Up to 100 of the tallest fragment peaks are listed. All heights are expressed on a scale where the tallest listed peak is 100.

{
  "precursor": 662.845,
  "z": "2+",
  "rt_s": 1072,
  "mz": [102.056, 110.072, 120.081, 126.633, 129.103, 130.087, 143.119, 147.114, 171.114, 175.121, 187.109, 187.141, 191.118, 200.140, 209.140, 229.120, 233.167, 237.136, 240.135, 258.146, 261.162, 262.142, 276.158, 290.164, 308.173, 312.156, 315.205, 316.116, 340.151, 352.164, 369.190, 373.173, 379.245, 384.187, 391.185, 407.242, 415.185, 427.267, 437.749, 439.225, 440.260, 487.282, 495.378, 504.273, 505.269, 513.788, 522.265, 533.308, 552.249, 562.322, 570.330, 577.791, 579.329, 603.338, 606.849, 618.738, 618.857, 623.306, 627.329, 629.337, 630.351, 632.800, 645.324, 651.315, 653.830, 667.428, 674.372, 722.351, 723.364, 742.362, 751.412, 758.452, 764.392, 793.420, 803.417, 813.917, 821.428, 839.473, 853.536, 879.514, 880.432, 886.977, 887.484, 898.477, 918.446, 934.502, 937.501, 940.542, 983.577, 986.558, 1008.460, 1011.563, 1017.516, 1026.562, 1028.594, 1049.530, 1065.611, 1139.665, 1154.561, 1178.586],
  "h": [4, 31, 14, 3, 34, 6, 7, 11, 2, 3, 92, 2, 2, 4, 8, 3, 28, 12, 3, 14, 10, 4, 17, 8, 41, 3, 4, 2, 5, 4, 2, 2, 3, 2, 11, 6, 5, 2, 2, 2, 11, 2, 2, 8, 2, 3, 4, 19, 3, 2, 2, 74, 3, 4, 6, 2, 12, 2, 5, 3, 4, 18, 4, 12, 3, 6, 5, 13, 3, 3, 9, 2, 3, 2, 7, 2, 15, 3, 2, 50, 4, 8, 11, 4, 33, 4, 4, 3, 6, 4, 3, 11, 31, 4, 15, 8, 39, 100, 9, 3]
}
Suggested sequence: AVHVDEAVLDEK
Posterior probability: 99%
Close rivals: none close
Mods: none; Formula: C57H93N15O21; Theoretical neutral mass: 1323.6670 Da; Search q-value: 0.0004
What each peak is: {"577.79": "y10^2", "308.17": "b3", "129.10": "y1-H2O", "918.45": "y8", "1017.52": "y9", "110.07": "Imm-H", "276.16": "y2", "821.43": "b8", "258.15": "y2-H2O", "722.35": "b7", "651.32": "b6", "147.11": "y1", "391.19": "y3", "1154.56": "y10", "504.27": "y4", "290.16": "b3-H2O", "1049.53": "b10", "803.42": "y7", "143.12": "a2", "130.09": "y1-NH3", "407.24": "b4", "674.37": "y6", "627.33": "y11^2", "415.19": "internal-VDEA", "102.06": "Imm-E", "352.16": "internal-HVD", "934.50": "b9", "522.27": "b5", "603.34": "y5", "379.25": "a4", "1178.59": "b11", "171.11": "b2", "793.42": "a8", "373.17": "y3-H2O", "316.12": "internal-DEA"}

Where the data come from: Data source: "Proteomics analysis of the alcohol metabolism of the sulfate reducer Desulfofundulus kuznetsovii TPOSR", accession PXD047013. Source organism: Desulfofundulus sp. TPOSR. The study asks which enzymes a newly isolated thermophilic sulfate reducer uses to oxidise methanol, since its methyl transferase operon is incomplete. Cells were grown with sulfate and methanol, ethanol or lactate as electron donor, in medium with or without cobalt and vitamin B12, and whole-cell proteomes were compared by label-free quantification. Conditions of this sample: strain: TPOSR (DSM 110707); genome: GCF_011393055.1; material: cells; treatment: methanol (20 mM) as electron donor; time: mid-exponential phase. The digest was prepared with trypsin. The mass spectrometer used was Orbitrap Exploris 480, with HCD as the fragmentation method.